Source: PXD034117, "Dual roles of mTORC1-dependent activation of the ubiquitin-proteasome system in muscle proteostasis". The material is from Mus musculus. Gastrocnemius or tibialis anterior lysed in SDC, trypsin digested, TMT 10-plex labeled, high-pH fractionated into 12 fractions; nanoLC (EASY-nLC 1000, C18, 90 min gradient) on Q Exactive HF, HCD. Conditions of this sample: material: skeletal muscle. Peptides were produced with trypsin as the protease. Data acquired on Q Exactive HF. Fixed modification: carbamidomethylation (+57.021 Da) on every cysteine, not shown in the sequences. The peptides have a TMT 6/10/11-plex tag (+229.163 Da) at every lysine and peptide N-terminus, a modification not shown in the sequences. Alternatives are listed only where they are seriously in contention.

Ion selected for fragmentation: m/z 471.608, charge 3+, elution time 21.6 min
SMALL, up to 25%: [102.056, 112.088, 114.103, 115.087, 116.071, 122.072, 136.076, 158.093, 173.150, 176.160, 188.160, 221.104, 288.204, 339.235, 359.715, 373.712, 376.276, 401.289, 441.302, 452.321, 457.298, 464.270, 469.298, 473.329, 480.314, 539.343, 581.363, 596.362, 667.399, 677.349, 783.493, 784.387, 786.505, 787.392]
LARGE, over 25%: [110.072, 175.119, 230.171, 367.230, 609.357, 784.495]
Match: HLEHAGYK 99%
Modified residues: only the fixed ones
Molecular formula: C59[13C]8H103N15[15N]2O16
Calculated mass: 1411.7978 Da
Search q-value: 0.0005
Neutral mass: 1411.802 Da
Explained peaks:
102.056	imm. E
110.072	imm. H
136.076	imm. Y
230.171	cleaved tag
339.235	a1
367.230	b1
373.712	b4(2+)
376.276	y1
452.321	a2
480.314	b2
539.343	y2
581.363	a3
596.362	y3
609.357	b3
667.399	y4